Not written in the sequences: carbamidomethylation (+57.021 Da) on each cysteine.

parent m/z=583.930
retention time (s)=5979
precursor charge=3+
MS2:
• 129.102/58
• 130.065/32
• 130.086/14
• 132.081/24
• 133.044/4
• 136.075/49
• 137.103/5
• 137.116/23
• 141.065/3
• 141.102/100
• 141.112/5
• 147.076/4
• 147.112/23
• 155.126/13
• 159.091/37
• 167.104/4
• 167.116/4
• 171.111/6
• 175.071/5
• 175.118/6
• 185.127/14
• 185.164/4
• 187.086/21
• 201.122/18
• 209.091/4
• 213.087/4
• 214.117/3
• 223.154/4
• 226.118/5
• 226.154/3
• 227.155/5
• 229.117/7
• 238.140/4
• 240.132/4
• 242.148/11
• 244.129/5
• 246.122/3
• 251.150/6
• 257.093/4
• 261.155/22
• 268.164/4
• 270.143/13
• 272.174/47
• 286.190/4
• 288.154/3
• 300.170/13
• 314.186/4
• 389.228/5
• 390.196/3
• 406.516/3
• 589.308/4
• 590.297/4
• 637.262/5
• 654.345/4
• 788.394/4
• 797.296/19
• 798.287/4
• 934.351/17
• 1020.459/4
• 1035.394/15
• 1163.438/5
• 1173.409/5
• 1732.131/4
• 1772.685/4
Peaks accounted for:
mz,ion
129.102,y1-H2O
130.086,y1-NH3
133.044,immonium C(cam)
147.112,y1
159.091,immonium W
187.086,y3-NH3++
244.129,y2-NH3
261.155,y2
270.143,int(SSL-H2O)
272.174,a2
288.154,int(SSL)
300.170,b2
390.196,y3
637.262,y5
797.296,y6
934.351,y7
1035.394,y8
Call: LWSSLQTHCCSQ[Deamidated]NK
Match probability: 95%
Molecular formula: C72H112N22O25S2; Intensity explained: 41%; Cleavages seen: 8 of 13; From protein: Lysosomal protective protein (CTSA, P10619); Protein positions: 232-245; Species: Homo sapiens

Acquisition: Derived from Homo sapiens. The sample: material: eutopic endometrial stromal cells; clinical group: control (no endometriosis); method: SILAC spike-in standard, Q Exactive LC-MS/MS. Peptides were generated by digestion with trypsin. Fragmentation was done with HCD.